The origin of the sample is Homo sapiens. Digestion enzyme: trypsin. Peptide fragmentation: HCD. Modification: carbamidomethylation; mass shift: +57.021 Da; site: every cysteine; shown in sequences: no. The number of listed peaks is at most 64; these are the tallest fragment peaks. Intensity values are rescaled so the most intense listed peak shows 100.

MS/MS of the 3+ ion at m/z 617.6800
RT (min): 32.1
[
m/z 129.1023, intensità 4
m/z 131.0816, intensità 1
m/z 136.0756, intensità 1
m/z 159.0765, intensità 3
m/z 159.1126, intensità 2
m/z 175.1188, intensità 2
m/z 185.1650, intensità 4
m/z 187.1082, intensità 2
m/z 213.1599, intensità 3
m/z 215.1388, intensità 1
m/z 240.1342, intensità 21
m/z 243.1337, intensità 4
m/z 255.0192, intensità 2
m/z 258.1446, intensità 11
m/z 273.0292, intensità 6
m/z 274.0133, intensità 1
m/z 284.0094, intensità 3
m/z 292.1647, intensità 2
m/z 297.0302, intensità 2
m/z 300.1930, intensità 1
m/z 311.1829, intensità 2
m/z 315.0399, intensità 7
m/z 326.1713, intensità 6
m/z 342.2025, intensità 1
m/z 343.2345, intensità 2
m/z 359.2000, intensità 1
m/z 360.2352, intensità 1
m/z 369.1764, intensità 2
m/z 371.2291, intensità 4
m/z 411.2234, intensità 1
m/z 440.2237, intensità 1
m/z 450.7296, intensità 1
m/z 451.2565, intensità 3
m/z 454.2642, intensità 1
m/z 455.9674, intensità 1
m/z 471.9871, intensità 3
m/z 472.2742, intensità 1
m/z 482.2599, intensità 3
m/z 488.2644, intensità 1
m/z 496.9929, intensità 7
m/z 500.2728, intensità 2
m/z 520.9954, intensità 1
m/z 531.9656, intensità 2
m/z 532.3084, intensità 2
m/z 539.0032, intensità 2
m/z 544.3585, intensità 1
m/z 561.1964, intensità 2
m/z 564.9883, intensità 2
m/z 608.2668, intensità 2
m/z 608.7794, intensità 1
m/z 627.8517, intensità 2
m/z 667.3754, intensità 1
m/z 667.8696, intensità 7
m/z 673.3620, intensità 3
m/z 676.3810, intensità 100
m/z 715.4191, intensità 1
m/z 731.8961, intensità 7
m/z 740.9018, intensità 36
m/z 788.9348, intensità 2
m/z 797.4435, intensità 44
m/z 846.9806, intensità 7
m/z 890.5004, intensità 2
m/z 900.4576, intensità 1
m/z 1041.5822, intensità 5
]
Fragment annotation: 175.1188 y1, 360.2352 y3, 544.3585 y5, 715.4191 y7, 1041.5822 y11, 627.8517 y13++, 676.3810 y14++, 740.9018 y15++, 797.4435 y16++, 531.9656 y16+++, 846.9806 y17++, 564.9883 y17+++, 890.5004 y18++, 159.0765 b2, 258.1446 b3, 371.2291 b4, 500.2728 b5, 667.3754 y14-H2O++, 667.8696 y14-NH3++, 731.8961 y15-H2O++, 788.9348 y16-NH3++, 240.1342 b3-H2O, 482.2599 b5-H2O, 131.0816 a2, 343.2345 a4, 472.2742 a5, 159.1126 internal SV-CO, 185.1650 internal VL-CO, 187.1082 internal SV, 213.1599 internal VL, 215.1388 internal LE-CO, 243.1337 internal LE, 300.1930 internal SVL, 311.1829 internal PGR, 342.2025 internal VLE, 440.2237 internal EPGR
Putative IDs:
- ASVLEPGRPASAGNALKGR (99%)
Mods: none; Calculated mass: 1850.0122 Da; Mass error: +3.2 ppm; From protein: Reticulon-4 receptor (RTN4R, Q9BZR6); Residues: 344-362; Taxon: Homo sapiens; Neutral mass: 1850.018 Da; Residues whose order the peaks leave open: G7-R8, P9-A12, G13-N14, A15-L16, K17-G18